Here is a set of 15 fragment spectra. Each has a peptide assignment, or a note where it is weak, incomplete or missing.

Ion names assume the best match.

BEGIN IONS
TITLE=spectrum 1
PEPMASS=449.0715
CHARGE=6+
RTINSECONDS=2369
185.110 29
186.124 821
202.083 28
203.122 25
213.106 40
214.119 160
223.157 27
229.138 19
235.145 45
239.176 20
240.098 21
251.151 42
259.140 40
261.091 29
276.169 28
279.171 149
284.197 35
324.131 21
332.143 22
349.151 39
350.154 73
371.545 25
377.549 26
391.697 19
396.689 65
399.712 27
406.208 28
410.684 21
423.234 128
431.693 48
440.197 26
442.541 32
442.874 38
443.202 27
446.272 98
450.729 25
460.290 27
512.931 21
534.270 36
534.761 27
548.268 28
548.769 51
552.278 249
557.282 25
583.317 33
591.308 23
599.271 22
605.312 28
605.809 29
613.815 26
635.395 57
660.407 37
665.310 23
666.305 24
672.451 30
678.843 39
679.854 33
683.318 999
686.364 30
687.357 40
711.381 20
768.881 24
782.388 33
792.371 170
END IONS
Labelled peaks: {"399.712": "y8++", "406.208": "b7-H2O++", "512.931": "b12+++", "548.268": "b9-H2O++", "548.769": "b9-NH3++", "557.282": "b9++", "583.317": "y5", "605.312": "b10-NH3++", "605.809": "b10-NH3++ M+1", "613.815": "b10++", "678.843": "b11-NH3++", "687.357": "b11++", "711.381": "y7", "768.881": "b12++"}
Peptide matches:
1. QAKDERTFHIFYQLLSGAGEHLK picked at isotope +1 (prob. 80%)

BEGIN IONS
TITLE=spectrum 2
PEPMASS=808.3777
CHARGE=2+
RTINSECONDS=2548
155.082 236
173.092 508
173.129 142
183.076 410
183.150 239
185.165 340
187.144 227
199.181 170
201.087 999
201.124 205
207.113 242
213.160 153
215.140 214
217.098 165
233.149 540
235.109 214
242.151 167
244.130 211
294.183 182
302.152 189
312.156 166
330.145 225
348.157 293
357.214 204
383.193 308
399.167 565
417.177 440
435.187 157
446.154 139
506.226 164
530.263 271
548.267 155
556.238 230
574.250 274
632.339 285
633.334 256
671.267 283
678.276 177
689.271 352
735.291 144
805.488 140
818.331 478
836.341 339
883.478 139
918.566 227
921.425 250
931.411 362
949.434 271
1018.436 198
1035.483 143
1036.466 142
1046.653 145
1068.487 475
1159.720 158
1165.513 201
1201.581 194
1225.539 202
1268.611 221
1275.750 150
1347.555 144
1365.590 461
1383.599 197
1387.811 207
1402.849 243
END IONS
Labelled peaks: {"173.092": "a2", "183.076": "b2-H2O", "201.087": "b2", "215.140": "y2-H2O", "233.149": "y2", "330.145": "b3-H2O", "348.157": "b3", "417.177": "b4-H2O", "435.187": "b4", "506.226": "internal FDKD", "530.263": "b5-H2O", "548.267": "b5", "921.425": "y9", "1035.483": "b9-H2O", "1036.466": "b9-NH3", "1068.487": "y10", "1225.539": "b11", "1268.611": "y12", "1365.590": "b13-H2O", "1383.599": "b13"}
Peptide matches:
1. EAFSLFDKDGDGTIT (prob. 99%)
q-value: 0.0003; Protein: Calmodulin-1 (CALM1, P0DP23)

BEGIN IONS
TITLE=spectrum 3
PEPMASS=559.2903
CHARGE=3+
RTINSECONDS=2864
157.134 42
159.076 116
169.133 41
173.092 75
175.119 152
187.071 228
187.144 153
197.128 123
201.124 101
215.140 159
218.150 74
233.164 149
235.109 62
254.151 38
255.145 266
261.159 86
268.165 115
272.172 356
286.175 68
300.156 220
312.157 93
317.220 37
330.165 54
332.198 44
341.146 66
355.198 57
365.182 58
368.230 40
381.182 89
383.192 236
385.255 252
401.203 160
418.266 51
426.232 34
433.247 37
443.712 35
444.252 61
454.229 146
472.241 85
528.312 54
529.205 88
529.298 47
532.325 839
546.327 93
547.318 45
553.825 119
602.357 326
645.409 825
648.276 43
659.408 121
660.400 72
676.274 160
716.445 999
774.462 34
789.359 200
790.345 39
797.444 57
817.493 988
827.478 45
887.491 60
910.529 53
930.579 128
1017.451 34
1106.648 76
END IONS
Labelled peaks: {"201.124": "y2-NH3", "218.150": "y2", "235.109": "a2", "317.220": "y3", "418.266": "y4", "443.712": "b7++", "444.252": "y8++", "528.312": "y5-H2O", "529.205": "b4", "529.298": "y5-NH3", "546.327": "y5", "648.276": "a5", "659.408": "y6", "676.274": "b5", "789.359": "b6", "887.491": "y8", "1017.451": "b8"}
Peptide matches:
1. DFEHFLPMLQTVAK (prob. 90%)
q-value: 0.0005; Protein: Myosin light polypeptide 6 (MYL6, P60660)

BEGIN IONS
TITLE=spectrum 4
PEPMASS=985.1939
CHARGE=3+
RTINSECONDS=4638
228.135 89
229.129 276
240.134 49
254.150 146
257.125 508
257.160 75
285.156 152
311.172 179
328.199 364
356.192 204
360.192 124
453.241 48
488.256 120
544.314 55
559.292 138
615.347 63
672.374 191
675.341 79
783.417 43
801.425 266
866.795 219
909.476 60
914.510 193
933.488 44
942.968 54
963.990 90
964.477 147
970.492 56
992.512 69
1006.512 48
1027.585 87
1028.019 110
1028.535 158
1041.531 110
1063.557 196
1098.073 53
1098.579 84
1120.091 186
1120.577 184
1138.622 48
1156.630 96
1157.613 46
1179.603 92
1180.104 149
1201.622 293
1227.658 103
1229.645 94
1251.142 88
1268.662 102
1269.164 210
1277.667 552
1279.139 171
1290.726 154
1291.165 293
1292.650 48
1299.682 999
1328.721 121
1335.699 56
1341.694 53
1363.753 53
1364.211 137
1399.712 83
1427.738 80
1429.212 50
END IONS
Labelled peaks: {"228.135": "b3", "229.129": "y2-NH3", "257.125": "internal NAA", "257.160": "a4", "285.156": "b4", "328.199": "a5", "356.192": "b5", "360.192": "internal PVY", "453.241": "b6", "488.256": "y5", "544.314": "internal PVYLA", "559.292": "y6", "615.347": "internal PVYLAA", "672.374": "y7", "783.417": "y8-H2O", "801.425": "y8", "909.476": "y26+++", "914.510": "y9", "942.968": "y17++", "992.512": "y18++", "1027.585": "y10", "1028.019": "y19++", "1063.557": "y20++", "1120.091": "y21++", "1138.622": "y11-H2O", "1156.630": "y11", "1201.622": "y22++", "1227.658": "y12", "1251.142": "y23++", "1291.165": "y24-NH3++", "1299.682": "y24++", "1328.721": "y13", "1427.738": "y28++"}
Peptide matches:
1. VGAGAPVYLAAVLEYLTAEILELAGNAAR with a potassium ion in place of a proton (+37.956 Da); the site is not settled (prob. 90%)

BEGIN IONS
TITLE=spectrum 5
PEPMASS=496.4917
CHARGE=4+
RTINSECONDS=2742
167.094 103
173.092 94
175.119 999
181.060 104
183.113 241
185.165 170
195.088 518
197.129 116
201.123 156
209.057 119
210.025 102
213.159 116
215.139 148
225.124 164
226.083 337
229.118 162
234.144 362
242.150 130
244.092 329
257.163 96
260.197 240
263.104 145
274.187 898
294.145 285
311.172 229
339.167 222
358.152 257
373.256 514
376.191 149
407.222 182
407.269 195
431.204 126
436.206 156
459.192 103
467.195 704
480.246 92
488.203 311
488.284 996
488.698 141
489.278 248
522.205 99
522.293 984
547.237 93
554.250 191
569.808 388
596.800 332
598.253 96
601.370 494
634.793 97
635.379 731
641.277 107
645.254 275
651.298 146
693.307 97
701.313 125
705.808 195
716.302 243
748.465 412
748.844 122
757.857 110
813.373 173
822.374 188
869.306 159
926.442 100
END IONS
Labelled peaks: {"167.094": "a2", "175.119": "y1", "195.088": "b2", "257.163": "y2-NH3", "274.187": "y2", "358.152": "b3", "373.256": "y3", "431.204": "a4", "459.192": "b4", "488.284": "y4", "569.808": "y10++", "601.370": "y5", "645.254": "b6", "716.302": "b7", "926.442": "y8"}
Peptide matches:
1. GHYTEGAELVDSVLDVVR with an aluminium ion in place of three protons (+23.958 Da); the site is not settled (prob. 90%)

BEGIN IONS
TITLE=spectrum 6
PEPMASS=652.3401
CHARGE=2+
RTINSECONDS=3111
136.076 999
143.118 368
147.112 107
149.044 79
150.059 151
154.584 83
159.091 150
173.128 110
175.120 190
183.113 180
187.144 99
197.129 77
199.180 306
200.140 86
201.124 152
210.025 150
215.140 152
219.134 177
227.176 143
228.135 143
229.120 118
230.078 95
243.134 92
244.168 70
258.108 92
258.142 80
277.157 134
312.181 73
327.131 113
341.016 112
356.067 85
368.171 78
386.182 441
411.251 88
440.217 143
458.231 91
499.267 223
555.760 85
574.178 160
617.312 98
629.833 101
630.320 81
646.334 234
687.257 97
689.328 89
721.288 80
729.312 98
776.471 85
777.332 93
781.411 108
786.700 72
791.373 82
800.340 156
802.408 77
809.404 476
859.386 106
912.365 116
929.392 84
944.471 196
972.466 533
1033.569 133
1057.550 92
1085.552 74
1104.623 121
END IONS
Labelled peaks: {"136.076": "immonium Y", "201.124": "y2-H2O", "219.134": "y2", "368.171": "b3-H2O", "386.182": "b3", "440.217": "internal YYL", "499.267": "b4", "646.334": "b5", "809.404": "b6", "944.471": "a7", "972.466": "b7", "1057.550": "a8", "1085.552": "b8"}
Peptide matches:
1. TFHIFYYLLS (prob. 99%)
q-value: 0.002; Protein: Myosin-9 (MYH9, P35579)

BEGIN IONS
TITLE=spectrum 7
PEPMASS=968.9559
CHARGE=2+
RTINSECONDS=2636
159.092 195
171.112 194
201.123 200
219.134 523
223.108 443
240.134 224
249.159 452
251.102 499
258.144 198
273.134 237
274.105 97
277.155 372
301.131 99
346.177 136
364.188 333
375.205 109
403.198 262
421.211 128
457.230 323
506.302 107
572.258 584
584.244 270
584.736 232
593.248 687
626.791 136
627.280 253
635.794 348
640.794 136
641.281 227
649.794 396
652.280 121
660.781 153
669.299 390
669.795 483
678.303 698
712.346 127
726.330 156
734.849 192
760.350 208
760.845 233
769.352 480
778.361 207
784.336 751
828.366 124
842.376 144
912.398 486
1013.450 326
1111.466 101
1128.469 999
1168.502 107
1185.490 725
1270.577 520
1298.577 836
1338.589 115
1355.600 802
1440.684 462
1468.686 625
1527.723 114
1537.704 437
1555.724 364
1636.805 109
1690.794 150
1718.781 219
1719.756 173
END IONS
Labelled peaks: {"159.092": "immonium W", "171.112": "internal GL", "201.123": "y2-H2O", "219.134": "y2", "223.108": "internal SY-CO", "240.134": "internal GLS-H2O", "249.159": "internal YL-CO", "251.102": "internal SY", "258.144": "internal GLS", "273.134": "a2", "274.105": "internal TDG", "277.155": "internal YL", "301.131": "b2", "364.188": "y3-H2O", "421.211": "internal GLSY", "457.230": "b3", "572.258": "b4", "584.244": "b10-H2O++", "584.736": "b10-NH3++", "593.248": "b10++", "640.794": "b11-H2O++", "641.281": "b11-NH3++", "649.794": "b11++", "652.280": "b5-NH3", "669.795": "b12-NH3++", "678.303": "b12++", "726.330": "b13-NH3++", "734.849": "b13++", "769.352": "b14-H2O++", "778.361": "b14++", "784.336": "b6", "912.398": "b7", "1013.450": "b8", "1128.469": "b9", "1185.490": "b10", "1270.577": "a11", "1298.577": "b11", "1338.589": "b12-NH3", "1355.600": "b12", "1440.684": "a13", "1468.686": "b13", "1527.723": "a14", "1537.704": "b14-H2O", "1555.724": "b14", "1690.794": "a15", "1718.781": "b15"}
Peptide matches:
1. NWRDPDQTDGLGLSYLS (prob. 99%)
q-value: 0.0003; Protein: Gelsolin (GSN, P06396)

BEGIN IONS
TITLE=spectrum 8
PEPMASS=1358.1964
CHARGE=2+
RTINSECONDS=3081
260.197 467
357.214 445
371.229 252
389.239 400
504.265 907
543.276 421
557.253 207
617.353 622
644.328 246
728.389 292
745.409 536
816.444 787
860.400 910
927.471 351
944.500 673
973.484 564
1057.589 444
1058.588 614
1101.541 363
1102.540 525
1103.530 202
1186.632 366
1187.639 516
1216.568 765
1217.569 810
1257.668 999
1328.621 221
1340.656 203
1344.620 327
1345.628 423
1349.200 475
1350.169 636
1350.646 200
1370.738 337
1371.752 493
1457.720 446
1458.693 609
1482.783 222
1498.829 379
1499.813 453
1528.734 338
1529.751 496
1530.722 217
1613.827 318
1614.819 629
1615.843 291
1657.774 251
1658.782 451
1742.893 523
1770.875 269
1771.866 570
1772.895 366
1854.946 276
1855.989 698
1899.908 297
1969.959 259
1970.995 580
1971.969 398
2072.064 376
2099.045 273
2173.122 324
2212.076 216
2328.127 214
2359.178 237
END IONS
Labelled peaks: {"260.197": "y2", "357.214": "b3", "371.229": "y3-H2O", "389.239": "y3", "504.265": "y4", "543.276": "b5", "617.353": "y5", "644.328": "b6", "728.389": "y6-NH3", "745.409": "y6", "816.444": "y7", "860.400": "b8", "927.471": "y8-NH3", "944.500": "y8", "973.484": "b9", "1057.589": "y9", "1058.588": "y9 M+1", "1101.541": "b10", "1102.540": "b10 M+1", "1186.632": "y10", "1187.639": "y10 M+1", "1216.568": "b11", "1217.569": "b11 M+1", "1257.668": "y11", "1344.620": "b12", "1345.628": "b12 M+1", "1349.200": "precursor-NH3++", "1370.738": "y12", "1371.752": "y12 M+1", "1457.720": "b13", "1498.829": "y13", "1528.734": "b14", "1613.827": "y14", "1614.819": "y14 M+1", "1657.774": "b15", "1658.782": "b15 M+1", "1770.875": "b16", "1771.866": "b16 M+1", "1854.946": "y16", "1969.959": "b18"}
Peptide matches:
1. KLDGETTDLQDQIAELQAQIDELK picked at isotope +1 (prob. 70%)
2. KLDGETTDLQDQ(+0.98)IAELQAQIDELK (prob. 15%)
Either deamidation, or the instrument picked a heavier isotope.
Protein: Myosin-10 (MYH10, P35580)

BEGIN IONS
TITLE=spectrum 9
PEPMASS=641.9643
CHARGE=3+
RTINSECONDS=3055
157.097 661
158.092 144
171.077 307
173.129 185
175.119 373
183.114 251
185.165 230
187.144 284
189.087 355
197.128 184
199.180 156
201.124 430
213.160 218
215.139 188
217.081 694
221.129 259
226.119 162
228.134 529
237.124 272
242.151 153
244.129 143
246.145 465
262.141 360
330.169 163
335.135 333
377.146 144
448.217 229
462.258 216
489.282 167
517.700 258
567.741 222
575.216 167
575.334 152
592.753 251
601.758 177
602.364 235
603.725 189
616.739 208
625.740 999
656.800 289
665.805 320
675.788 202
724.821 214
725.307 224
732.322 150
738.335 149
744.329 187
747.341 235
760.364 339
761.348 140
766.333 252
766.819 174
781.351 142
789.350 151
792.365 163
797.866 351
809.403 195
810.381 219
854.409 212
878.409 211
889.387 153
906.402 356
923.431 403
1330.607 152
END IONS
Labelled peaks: {"189.087": "a2", "217.081": "b2", "226.119": "internal PAG", "244.129": "y2-H2O", "262.141": "y2", "330.169": "b3", "462.258": "y4", "575.334": "y5", "656.800": "y12-H2O++", "665.805": "y12++", "738.335": "y13-H2O++", "747.341": "y13++", "789.350": "y14-NH3++", "797.866": "y14++", "854.409": "y15++", "1330.607": "y12"}
Peptide matches:
1. TDITYPAGFMDVISIDK plus a potassium ion in place of a proton (+37.956 Da), site not determined (prob. 40%)

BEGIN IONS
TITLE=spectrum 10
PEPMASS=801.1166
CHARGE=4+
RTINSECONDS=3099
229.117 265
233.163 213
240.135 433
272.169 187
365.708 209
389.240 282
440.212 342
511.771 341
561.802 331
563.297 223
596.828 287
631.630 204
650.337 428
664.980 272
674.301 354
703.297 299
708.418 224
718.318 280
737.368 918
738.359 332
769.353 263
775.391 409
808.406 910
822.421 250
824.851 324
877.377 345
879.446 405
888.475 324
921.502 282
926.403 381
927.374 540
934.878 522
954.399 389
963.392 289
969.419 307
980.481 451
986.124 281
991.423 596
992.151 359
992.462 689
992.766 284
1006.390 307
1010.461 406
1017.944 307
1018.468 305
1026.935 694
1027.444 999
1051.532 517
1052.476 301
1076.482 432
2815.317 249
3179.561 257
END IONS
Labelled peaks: {"229.117": "b2", "389.240": "y3", "563.297": "y5", "650.337": "y6", "737.368": "y7", "808.406": "y8", "877.377": "y16++", "879.446": "y9", "934.878": "y17++", "980.481": "y10", "991.423": "y18++", "1010.461": "b16++", "1017.944": "y19-H2O++", "1026.935": "y19++", "1027.444": "y19++ M+1", "1051.532": "y11", "1076.482": "y20++"}
Peptide matches:
1. DIKEKLC(+57.02)YVALDFEQEMATAASSSSLEK, carrying a calcium ion in place of two protons (+37.947 Da) at an undetermined site (prob. 90%)

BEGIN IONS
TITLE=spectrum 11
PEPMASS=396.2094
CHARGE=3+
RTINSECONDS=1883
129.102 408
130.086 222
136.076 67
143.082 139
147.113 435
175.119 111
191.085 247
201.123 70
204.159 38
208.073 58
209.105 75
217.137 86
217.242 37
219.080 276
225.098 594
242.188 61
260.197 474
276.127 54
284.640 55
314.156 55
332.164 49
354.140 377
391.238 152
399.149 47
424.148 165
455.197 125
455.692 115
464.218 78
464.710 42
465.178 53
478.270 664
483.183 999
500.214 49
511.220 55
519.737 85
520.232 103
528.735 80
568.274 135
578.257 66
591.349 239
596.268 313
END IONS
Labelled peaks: {"129.102": "y1-H2O", "130.086": "y1-NH3", "147.113": "y1", "191.085": "internal SM-CO", "201.123": "internal LS", "219.080": "internal SM", "225.098": "b2", "242.188": "y2-H2O", "260.197": "y2", "314.156": "internal LSM-H2O", "332.164": "internal LSM", "354.140": "b3", "391.238": "y3", "464.218": "b8++", "465.178": "b4-H2O", "478.270": "y4", "483.183": "b4", "568.274": "a5", "578.257": "b5-H2O", "591.349": "y5", "596.268": "b5"}
Peptide matches:
1. SHEEILSMLK (prob. 99%)
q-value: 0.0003; Protein: Myosin-10 (MYH10, P35580)

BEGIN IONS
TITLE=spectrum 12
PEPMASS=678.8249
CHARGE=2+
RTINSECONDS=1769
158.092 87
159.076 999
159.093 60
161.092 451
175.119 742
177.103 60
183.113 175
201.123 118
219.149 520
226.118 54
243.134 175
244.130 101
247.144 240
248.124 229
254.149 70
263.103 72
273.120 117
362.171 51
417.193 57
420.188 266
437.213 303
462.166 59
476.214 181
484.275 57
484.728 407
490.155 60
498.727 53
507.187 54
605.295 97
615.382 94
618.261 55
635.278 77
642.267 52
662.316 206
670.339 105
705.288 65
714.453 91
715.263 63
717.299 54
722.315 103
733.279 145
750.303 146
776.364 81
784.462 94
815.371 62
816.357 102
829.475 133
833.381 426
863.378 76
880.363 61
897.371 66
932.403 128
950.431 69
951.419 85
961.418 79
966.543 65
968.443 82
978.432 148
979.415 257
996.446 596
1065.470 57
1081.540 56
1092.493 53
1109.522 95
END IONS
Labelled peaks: {"161.092": "y2", "219.149": "a2", "247.144": "b2", "248.124": "y3", "362.171": "b3", "417.193": "b8++", "498.727": "b9++", "605.295": "b5", "662.316": "b6", "776.364": "b7", "815.371": "b8-H2O", "816.357": "b8-NH3", "833.381": "b8", "968.443": "a9", "978.432": "b9-H2O", "979.415": "b9-NH3", "996.446": "b9", "1081.540": "a10", "1092.493": "b10-NH3", "1109.522": "b10"}
Peptide matches:
1. VFDKDGNGYISAA (prob. 99%)
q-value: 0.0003; Protein: Calmodulin-1 (CALM1, P0DP23)

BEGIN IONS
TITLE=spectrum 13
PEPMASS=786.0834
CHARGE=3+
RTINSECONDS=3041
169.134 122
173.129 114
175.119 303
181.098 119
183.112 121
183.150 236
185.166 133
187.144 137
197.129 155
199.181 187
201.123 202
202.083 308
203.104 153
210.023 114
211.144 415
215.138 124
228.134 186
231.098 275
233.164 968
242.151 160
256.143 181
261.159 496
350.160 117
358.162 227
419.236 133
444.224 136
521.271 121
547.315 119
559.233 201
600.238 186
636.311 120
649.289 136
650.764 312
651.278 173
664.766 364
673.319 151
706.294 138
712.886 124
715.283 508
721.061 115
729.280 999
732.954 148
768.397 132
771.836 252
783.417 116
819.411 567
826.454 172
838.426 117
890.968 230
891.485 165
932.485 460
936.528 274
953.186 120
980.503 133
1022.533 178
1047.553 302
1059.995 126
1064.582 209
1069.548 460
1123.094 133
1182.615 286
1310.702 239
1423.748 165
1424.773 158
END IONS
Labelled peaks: {"233.164": "a2", "261.159": "b2", "358.162": "internal LED", "444.224": "b4-H2O", "649.289": "y5", "819.411": "y7", "826.454": "y14++", "890.968": "y15++", "932.485": "b8", "1069.548": "y9", "1182.615": "y10", "1310.702": "y11", "1423.748": "b12"}
Peptide matches:
1. IFSNLEDILQLHIGLNEQMK picked at isotope +1 (prob. 95%)
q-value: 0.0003; Protein: Rho guanine nucleotide exchange factor 12 (ARHGEF12, Q9NZN5)

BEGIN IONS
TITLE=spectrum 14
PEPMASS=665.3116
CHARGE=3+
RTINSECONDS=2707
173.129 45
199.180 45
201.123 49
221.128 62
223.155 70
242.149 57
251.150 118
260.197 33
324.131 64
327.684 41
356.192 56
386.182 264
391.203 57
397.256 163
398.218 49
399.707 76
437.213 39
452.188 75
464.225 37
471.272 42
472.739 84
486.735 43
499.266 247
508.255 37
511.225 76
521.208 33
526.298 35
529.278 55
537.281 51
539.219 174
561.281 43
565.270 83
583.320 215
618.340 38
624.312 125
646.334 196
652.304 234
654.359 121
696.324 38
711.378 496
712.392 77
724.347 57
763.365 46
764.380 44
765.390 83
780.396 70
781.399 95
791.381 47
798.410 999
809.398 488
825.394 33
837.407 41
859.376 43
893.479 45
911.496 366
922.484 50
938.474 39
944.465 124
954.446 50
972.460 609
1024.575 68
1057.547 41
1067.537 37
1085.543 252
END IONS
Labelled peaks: none
Peptide matches: no peptide assigned

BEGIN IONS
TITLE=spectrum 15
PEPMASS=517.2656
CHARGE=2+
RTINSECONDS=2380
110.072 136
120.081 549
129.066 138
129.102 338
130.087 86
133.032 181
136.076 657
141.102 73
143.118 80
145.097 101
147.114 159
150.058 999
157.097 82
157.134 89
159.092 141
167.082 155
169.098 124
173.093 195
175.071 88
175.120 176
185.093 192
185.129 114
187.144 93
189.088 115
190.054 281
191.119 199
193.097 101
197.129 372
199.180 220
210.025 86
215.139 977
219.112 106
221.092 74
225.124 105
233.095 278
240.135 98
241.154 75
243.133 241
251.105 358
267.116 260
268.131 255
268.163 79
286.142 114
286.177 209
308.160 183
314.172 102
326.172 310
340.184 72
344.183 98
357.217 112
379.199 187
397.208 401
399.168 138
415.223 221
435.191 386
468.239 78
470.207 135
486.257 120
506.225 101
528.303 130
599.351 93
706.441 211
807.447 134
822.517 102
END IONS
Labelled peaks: {"150.058": "y1", "215.139": "a2", "225.124": "b2-H2O", "233.095": "y2-H2O", "243.133": "b2", "251.105": "y2", "268.131": "internal PST-H2O", "268.163": "internal ITA-H2O", "286.142": "internal PST", "286.177": "internal ITA", "326.172": "b3-H2O", "344.183": "b3", "397.208": "b4-H2O", "415.223": "b4", "435.191": "y4", "506.225": "y5", "528.303": "b5", "599.351": "b6"}
Peptide matches:
1. EITALAPSTM (prob. 99%)
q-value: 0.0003

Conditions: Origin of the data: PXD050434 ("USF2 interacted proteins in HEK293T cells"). Material from Homo sapiens was analysed. Sample conditions: strain: HEK293T; material: cells; genotype: overexpression of GFP-USF2; treatment: GFP-Trap pull-down (bait GFP-USF2); extract: GFP-Trap eluate. The protease used was trypsin. Note that the data were acquired on Orbitrap Exploris 240 with HCD fragmentation.